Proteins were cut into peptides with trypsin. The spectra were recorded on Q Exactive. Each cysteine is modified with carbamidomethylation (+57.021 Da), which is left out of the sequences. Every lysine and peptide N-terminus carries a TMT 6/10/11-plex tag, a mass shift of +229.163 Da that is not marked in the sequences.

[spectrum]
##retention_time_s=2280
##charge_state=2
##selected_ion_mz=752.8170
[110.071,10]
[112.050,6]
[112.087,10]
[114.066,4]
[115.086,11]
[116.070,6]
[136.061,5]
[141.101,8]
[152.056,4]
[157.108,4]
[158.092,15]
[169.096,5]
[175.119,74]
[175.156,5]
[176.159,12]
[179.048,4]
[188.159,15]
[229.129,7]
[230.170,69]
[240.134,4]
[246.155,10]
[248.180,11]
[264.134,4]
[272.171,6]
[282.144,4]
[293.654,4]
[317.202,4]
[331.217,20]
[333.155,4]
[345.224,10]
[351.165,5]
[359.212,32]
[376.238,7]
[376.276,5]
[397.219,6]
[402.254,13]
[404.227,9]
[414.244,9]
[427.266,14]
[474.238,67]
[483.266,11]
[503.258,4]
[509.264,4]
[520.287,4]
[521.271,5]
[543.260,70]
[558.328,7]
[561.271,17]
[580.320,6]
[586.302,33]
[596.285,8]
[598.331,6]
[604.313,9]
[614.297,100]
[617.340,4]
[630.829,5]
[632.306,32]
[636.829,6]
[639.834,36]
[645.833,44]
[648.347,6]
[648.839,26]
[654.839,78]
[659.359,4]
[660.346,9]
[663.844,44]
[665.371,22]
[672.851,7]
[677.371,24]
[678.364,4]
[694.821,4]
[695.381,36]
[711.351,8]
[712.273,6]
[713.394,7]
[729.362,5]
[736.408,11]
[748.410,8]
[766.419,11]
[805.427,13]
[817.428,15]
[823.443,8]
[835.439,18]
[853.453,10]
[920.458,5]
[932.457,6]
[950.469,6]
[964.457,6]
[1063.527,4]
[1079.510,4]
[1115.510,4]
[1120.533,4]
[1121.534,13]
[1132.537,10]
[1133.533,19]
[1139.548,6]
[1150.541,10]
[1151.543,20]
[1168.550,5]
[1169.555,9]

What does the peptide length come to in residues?
A total of 11 residues.

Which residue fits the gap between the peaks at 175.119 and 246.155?
Gap: 71.036 | Match: alanine (A) | Residue mass: 71.037

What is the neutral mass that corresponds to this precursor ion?
Evaluating 2 × (m/z − 1.00728) gives 1503.619 Da.

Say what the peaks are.
  175.119 y1
  246.155 y2
  345.224 y3
  359.212 b1
  474.238 b2
  712.273 b4
  157.108 y1-H2O
  158.092 y1-NH3
  229.129 y2-NH3
  414.244 y4-H3PO4
  598.331 y6-H3PO4
  695.381 y7-H3PO4
  766.419 y8-H3PO4
  543.260 b3-H3PO4
  614.297 b4-H3PO4
  711.351 b5-H3PO4
  331.217 a1
  264.134 int PPS-H2O
  282.144 int PPS
  112.087 immonium R-NH3
  230.170 tag ion

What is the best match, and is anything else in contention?
EDS(ph)APPSS(ph)VAR, probability 85%; EDS(ph)APPS(ph)SVAR, probability 10%